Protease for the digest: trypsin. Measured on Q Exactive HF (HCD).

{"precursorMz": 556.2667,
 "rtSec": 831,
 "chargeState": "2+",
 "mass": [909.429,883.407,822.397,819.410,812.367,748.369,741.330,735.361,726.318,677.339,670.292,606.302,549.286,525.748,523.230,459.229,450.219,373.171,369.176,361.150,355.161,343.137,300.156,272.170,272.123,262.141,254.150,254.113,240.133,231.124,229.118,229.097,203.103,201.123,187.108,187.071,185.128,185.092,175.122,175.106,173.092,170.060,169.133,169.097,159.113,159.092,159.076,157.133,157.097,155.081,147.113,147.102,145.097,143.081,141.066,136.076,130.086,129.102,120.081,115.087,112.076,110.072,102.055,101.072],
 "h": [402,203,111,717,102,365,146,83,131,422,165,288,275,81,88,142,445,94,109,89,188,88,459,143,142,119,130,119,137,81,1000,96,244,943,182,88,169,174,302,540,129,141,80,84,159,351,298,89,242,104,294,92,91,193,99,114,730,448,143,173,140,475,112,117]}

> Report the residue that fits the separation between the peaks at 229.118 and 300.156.
Peak-to-peak difference 71.038; matches alanine (A), residue mass 71.037.

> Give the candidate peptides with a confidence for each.
VEAAAFNSM[+15.9949]R
Confidence: 99%

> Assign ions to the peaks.
y1 175.122
y4 523.230
y5 670.292
y6 741.330
y7 812.367
y8 883.407
b2 229.118
b3 300.156
y4-CH4SO 459.229
y5-CH4SO 606.302
y6-CH4SO 677.339
y7-CH4SO 748.369
y8-CH4SO 819.410
a2 201.123
int. EAA-H2O 254.113
int. EAA 272.123
immonium E 102.055
immonium F 120.081

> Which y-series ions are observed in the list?
y1, y4, y5, y6, y7 and y8.

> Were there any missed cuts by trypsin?
Count: 0.

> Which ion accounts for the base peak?
The ion at m/z 229.118 is b2, corresponding to the first 2 residues (VE), charge 1+.

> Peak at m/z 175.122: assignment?
At m/z 175.122 the ion is y1, which denotes the last residue (R), charge 1+.